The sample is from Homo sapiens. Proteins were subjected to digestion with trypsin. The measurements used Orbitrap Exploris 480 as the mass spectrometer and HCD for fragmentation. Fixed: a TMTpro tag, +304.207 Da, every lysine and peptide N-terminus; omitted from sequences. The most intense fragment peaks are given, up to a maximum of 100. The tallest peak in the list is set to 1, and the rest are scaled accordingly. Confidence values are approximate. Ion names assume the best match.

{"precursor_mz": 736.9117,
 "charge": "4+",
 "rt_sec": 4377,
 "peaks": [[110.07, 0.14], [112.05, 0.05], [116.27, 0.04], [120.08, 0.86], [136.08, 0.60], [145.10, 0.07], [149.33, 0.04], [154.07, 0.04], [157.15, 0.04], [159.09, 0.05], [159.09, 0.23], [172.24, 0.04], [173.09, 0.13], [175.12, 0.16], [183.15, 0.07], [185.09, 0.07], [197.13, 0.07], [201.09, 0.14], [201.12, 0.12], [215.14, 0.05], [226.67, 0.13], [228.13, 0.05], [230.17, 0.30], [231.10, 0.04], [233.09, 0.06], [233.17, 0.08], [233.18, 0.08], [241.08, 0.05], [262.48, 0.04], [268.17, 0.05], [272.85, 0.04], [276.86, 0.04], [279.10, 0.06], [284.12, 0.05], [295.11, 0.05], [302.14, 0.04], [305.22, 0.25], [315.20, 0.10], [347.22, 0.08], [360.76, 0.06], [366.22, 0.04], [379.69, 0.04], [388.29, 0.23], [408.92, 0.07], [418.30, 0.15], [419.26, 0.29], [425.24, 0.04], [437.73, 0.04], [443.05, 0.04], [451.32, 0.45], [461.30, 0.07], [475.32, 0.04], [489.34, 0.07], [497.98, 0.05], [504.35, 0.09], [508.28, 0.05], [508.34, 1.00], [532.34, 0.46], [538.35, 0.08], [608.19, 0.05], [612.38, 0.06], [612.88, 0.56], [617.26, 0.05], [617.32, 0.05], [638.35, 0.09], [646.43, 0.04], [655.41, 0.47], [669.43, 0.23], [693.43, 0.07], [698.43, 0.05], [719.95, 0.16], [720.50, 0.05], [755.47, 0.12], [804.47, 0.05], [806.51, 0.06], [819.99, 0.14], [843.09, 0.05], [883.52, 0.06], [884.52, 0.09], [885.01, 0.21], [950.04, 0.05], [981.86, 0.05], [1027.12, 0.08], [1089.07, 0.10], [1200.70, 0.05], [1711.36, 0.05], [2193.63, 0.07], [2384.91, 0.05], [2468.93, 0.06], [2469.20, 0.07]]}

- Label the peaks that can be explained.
  y1 +K 451.32
y2 +G 508.34
y3 +F 655.41
y5 +DI 883.52
b1 +N 419.26
b2 +L 532.34
b5++ +PYK 612.88
b6++ +I 669.43
b7++ +T 719.95
b8++ +A 755.47
b9++ +E 819.99
b10++ +E 884.52
b11++ +M 950.04
b13++ +YD 1089.07
a2 504.35
int(TA-CO) 145.10
int(TA) 173.09
int(IT-H2O) 197.13
int(AE) 201.09
int(IT) 215.14
int(YD) 279.10
int(TAE-H2O) 284.12
int(MY) 295.11
int(TAE) 302.14
int(PYK) 693.43
int(LPYK) 806.51
imm F 120.08
imm Y 136.08
cleaved tag 305.22

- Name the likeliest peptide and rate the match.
  * NLPYKITAEEMYDIFGK: 99%